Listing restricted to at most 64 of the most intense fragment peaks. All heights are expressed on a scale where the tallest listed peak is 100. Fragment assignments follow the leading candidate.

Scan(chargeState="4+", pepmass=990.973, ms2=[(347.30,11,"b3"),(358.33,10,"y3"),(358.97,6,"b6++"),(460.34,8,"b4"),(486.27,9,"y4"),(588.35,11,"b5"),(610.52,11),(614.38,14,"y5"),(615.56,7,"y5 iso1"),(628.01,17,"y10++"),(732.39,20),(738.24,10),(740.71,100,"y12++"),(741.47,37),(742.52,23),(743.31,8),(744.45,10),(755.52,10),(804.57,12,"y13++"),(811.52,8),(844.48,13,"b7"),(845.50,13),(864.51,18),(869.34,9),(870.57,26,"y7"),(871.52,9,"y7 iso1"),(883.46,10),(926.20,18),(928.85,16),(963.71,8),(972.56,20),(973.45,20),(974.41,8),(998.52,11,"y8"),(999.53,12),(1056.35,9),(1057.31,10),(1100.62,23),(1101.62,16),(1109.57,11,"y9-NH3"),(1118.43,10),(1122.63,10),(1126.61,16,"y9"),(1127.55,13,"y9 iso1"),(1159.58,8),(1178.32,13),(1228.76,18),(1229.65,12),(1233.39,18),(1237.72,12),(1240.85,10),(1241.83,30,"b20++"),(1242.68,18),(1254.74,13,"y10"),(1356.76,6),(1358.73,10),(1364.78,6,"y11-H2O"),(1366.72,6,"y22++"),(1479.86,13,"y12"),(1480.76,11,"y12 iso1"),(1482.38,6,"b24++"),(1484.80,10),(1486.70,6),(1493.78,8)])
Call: FQALQQQQ[+0.9840]QQQQNQQQQNQQPQQQQQQQQNPK - 0.15 or FQALQQQ[+0.9840]QQQQQNQQQQNQQPQQQQQQQQNPK - 0.10 or FQALQQQQQQQQN[+0.9840]QQQQNQQPQQQQQQQQNPK - 0.10 or FQALQQ[+0.9840]QQQQQQNQQQQNQQPQQQQQQQQNPK - 0.10

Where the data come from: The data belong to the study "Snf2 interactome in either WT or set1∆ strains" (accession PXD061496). The sample was obtained from Saccharomyces cerevisiae. Sample details: material: Snf2-GFP affinity purification; extract: GFP nanobody pull-down, in-gel trypsin digest. Protease: trypsin. Tandem mass spectra were obtained on Orbitrap Fusion. Fragments were measured at unit resolution, so match them within 0.5 m/z.